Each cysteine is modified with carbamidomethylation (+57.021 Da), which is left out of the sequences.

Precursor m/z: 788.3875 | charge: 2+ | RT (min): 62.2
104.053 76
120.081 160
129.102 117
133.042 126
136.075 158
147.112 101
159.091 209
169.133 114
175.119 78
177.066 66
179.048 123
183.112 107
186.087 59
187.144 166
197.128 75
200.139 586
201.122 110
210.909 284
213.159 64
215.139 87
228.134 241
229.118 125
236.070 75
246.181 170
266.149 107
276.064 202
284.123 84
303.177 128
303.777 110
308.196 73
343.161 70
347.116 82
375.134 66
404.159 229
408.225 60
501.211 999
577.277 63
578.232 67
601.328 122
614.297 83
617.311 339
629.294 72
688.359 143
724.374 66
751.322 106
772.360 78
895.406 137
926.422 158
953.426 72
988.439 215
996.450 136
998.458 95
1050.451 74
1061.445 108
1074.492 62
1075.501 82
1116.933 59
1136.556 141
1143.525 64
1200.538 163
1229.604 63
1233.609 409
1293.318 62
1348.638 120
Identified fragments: 129.102 y1-H2O | 136.075 imm(Y) | 147.112 y1 | 159.091 imm(W) | 200.139 a2 | 228.134 b2 | 246.181 y2 | 308.196 internal-PPI | 343.161 b3 | 577.277 y5 | 617.311 y10++ | 772.360 internal-PPIWYD | 926.422 y7 | 1136.556 y9 | 1233.609 y10 | 1348.638 y11
Ranking:
1) NIDPPIWYDTDVK 0.99
Mods: none
Calculated monoisotopic mass: 1574.7617 Da
Intensity explained: 34%
Backbone bonds with an ion: 7 of 12
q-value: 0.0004
From protein: Protein HID1-like (LOC116308631, A0A6P8J5J1)
Position in protein: 752-764
Order not fixed by the main ion series: N1-I2, P5-I6, W7-Y8, D9-D11

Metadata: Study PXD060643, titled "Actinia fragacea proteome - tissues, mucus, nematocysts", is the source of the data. Taxonomy: Actinia fragacea. The sample: material: nematocysts; extract: SDT buffer protein extract, trypsin digest. Digestion protease: trypsin. Instrument of acquisition: Q Exactive HF.